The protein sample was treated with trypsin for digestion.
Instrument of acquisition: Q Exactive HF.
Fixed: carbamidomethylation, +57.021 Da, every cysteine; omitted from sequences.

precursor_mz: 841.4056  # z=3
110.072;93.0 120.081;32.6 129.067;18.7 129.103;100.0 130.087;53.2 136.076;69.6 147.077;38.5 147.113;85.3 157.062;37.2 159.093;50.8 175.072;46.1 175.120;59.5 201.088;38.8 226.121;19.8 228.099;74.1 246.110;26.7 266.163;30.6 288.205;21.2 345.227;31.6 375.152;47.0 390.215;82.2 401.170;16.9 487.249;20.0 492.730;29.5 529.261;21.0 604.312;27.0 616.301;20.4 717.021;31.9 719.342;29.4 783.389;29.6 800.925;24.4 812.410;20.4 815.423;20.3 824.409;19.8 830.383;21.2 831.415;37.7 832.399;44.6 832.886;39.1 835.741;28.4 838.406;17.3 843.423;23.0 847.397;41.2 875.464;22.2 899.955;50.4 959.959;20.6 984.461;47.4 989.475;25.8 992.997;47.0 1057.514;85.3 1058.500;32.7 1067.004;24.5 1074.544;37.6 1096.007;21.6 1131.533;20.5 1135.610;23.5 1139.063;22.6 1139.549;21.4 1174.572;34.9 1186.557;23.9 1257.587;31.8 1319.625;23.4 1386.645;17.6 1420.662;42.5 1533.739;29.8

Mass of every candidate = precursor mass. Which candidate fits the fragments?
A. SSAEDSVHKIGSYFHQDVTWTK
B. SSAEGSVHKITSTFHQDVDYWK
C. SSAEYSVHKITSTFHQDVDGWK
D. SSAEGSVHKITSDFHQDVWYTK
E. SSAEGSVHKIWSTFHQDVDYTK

C - SSAEYSVHKITSTFHQDVDGWK. Matched b and y ions stand at 7 for A, 7 for B, 24 for C, 7 for D and 7 for E.

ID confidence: 0.99
Peak assignments:
110.07,immonium H
120.08,immonium F
129.10,y1-H2O
130.09,y1-NH3
136.08,immonium Y
147.08,a2
147.11,y1
157.06,b2-H2O
159.09,immonium W
175.07,b2
201.09,int AE
228.10,b3-H2O
246.11,b3
266.16,int HK
375.15,b4
390.22,y3
492.73,y8(2+)
604.31,y5
719.34,y6
783.39,y20(3+)
830.38,y7-NH3
831.42,y14(2+)
835.74,precursor-NH3(3+)
838.41,b15(2+)
847.40,y7
899.96,y15(2+)
959.96,b17(2+)
984.46,y8
989.48,b9
993.00,y17(2+)
1058.50,b19-NH3(2+)
1067.00,b19(2+)
1074.54,y18(2+)
1131.53,y9
1139.06,y19(2+)
1174.57,y20(2+)
1186.56,b11-NH3
1319.63,y11
1420.66,y12
1533.74,y13